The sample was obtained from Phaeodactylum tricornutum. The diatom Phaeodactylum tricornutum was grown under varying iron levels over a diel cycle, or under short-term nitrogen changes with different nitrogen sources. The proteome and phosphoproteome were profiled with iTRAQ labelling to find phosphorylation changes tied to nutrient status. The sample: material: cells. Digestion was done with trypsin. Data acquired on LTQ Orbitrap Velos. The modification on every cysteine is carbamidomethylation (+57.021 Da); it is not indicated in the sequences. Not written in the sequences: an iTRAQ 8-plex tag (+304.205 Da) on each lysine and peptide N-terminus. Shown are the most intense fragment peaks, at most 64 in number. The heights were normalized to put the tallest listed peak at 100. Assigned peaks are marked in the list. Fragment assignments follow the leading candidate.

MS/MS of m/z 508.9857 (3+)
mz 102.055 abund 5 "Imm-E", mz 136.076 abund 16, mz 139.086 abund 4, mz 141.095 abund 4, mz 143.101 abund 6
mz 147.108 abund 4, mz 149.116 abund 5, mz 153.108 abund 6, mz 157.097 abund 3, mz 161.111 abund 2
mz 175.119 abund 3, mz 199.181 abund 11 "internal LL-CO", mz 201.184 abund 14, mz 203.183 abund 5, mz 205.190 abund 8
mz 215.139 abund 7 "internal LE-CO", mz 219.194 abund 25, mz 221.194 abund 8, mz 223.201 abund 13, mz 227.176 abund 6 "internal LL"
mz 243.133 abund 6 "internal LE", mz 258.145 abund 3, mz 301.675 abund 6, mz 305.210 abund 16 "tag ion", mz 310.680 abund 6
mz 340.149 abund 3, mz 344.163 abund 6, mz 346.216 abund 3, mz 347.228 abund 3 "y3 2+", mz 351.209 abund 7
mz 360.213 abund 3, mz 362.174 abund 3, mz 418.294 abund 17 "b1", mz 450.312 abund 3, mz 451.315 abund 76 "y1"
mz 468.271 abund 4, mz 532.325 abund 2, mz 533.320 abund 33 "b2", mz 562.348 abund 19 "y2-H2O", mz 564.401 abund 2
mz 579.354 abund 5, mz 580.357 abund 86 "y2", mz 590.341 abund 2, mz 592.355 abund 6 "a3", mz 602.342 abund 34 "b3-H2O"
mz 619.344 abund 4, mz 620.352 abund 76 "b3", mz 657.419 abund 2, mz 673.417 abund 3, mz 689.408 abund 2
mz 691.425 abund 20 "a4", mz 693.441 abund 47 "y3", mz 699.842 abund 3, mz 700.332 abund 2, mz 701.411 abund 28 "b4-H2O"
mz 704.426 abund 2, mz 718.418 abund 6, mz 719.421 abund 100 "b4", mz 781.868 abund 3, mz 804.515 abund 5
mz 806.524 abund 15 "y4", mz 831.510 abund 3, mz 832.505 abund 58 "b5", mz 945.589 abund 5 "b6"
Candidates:
1. LDSVLLEK - 0.99
Modified residues: only the fixed ones; Calculated mass: 1523.9384 Da; Bond coverage: 7 of 7; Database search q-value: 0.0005; Species: Phaeodactylum tricornutum; Neutral mass: 1523.935 Da; Order not shown by the fragments: none